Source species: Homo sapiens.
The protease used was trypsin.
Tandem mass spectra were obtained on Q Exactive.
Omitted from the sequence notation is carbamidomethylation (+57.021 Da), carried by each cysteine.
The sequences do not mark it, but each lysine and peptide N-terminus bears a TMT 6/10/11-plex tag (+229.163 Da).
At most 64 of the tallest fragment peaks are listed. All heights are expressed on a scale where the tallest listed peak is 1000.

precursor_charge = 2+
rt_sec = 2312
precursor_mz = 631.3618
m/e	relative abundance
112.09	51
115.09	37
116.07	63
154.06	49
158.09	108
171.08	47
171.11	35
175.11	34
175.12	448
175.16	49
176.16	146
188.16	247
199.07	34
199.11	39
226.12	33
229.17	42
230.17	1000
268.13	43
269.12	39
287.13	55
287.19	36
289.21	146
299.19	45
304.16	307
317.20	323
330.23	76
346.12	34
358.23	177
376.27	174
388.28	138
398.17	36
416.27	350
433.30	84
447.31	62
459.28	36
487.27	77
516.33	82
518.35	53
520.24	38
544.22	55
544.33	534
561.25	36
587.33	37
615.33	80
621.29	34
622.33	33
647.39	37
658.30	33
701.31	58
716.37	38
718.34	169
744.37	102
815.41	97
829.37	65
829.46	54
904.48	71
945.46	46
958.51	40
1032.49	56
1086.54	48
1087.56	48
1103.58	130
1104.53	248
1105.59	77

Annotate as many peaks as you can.
| m/z | ion |
|---|---|
| 376.27 | y1 +K |
| 447.31 | y2 +A |
| 518.35 | y3 +A |
| 647.39 | y4 +E |
| 358.23 | b1 +Q |
| 487.27 | b2 +E |
| 615.33 | b3 +Q |
| 744.37 | b4 +E |
| 815.41 | b5 +A |
| 330.23 | a1 |
| 459.28 | a2 |
| 587.33 | a3 |
| 716.37 | a4 |
| 230.17 | whole tag |

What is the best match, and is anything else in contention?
{"QEQEAAK": "high"}